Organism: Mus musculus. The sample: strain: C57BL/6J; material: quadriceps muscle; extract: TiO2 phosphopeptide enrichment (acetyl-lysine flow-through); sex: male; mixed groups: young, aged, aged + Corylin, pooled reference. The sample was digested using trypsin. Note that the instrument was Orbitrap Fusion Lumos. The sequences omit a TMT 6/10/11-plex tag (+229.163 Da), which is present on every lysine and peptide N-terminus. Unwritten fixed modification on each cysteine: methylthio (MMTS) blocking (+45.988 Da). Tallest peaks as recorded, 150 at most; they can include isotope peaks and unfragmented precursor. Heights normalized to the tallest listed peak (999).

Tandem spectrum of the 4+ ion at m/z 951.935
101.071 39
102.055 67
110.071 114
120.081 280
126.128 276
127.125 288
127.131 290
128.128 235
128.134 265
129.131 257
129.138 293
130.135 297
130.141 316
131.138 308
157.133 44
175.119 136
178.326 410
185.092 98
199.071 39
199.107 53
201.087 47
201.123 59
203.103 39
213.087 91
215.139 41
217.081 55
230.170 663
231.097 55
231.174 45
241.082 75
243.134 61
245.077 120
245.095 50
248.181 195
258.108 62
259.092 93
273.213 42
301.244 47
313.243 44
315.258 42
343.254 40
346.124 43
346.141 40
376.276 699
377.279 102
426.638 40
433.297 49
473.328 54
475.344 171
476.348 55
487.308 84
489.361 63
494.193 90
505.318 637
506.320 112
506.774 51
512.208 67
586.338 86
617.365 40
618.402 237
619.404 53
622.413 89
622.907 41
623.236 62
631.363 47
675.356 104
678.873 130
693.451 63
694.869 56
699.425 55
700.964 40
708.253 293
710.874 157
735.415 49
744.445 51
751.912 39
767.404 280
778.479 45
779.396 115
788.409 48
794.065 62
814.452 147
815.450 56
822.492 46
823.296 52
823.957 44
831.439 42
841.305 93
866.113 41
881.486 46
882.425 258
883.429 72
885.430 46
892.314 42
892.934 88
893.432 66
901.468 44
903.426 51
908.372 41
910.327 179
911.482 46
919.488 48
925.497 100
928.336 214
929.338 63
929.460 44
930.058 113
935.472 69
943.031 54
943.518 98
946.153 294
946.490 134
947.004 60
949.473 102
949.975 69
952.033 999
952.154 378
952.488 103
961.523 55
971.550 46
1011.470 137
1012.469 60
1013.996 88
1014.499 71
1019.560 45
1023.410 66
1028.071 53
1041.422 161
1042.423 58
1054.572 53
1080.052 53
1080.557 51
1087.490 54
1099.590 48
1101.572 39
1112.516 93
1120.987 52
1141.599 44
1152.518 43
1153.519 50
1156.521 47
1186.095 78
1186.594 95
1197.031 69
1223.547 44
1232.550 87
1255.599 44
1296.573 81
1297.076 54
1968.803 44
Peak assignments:
102.055,E immonium
126.128,reporter
127.125,reporter
127.131,reporter
128.128,reporter
128.134,reporter
129.131,reporter
129.138,reporter
130.135,reporter
130.141,reporter
131.138,reporter
230.170,cleaved tag
231.174,cleaved tag isotope
346.124,internal-TED
376.276,y1
377.279,y1 isotope
487.308,y2-H2O
494.193,b2
505.318,y2
506.320,y2 isotope
618.402,y3
619.404,y3 isotope
623.236,b3
631.363,internal-SEGK
767.404,y4
823.296,b4-H2O
841.305,b4
882.425,y5
883.429,y5 isotope
892.934,b11++
893.432,b11++ isotope
910.327,b5-H2O
928.336,b5
929.338,b5 isotope
949.473,b12++
949.975,b12++ isotope
1011.470,y6
1012.469,y6 isotope
1013.996,b13++
1014.499,b13++ isotope
1023.410,b6-H2O
1041.422,b6
1042.423,b6 isotope
1112.516,y7
1296.573,b18++
1297.076,b18++ isotope
Putative peptide: CDEW[+31.9898]SIISEGKIECESAETTEDCIEK, probability 90%
Molecular formula: C148[13C]12H257N32[15N]3O58S6
Share of listed intensity explained: 48%
Bond coverage: 16 of 25
Neutral mass: 3803.711 Da
Residues whose order the peaks leave open: C1-D2, I7-K11, C14-E18